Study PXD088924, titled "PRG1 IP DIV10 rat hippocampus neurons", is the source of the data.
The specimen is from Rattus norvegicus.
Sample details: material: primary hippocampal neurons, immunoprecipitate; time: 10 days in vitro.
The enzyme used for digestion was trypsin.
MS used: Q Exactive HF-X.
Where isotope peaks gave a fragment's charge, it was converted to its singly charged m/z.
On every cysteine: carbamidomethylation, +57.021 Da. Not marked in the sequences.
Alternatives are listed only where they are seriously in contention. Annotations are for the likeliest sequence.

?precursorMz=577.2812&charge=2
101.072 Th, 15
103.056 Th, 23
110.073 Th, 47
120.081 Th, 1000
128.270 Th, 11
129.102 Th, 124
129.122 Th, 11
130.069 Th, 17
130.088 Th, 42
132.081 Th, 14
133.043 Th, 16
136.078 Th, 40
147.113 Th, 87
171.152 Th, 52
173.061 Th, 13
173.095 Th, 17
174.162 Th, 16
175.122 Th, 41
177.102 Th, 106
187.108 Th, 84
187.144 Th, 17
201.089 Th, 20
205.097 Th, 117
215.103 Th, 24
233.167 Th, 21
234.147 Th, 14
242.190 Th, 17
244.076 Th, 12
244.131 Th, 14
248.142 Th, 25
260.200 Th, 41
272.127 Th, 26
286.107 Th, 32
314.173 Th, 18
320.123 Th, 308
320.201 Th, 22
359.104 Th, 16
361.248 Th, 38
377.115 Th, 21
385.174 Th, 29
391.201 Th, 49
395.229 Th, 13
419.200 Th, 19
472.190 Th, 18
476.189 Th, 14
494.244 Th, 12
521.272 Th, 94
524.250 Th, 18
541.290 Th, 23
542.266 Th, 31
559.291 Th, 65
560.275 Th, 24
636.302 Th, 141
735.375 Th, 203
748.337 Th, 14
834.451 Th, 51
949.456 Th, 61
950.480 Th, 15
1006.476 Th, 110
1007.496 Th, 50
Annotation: immonium F (120.081), b3+ (320.123), y6+ (735.375), y5+ (636.302), y1-H2O+ (129.102), b2+ (205.097), y9+ (1006.476), a2+ (177.102), y4+ (521.272), y1+ (147.113), internal-DV-CO (187.108), y8+ (949.456), y7+ (834.451), a4+ (391.201), y1-NH3+ (130.088), y2+ (260.200), y3+ (361.248), internal-GDV (272.127), internal-DV (215.103), internal-DCT (377.115), b4+ (419.200), internal-DVV (314.173), immonium C(cam) (133.043), internal-DCT-H2O (359.104)
Sequence: FGDVVDCTLK (0.99)
Calculated monoisotopic mass: 1152.5485 Da | Bonds covered: 9 of 9 | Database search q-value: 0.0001 | Residues whose order the peaks leave open: none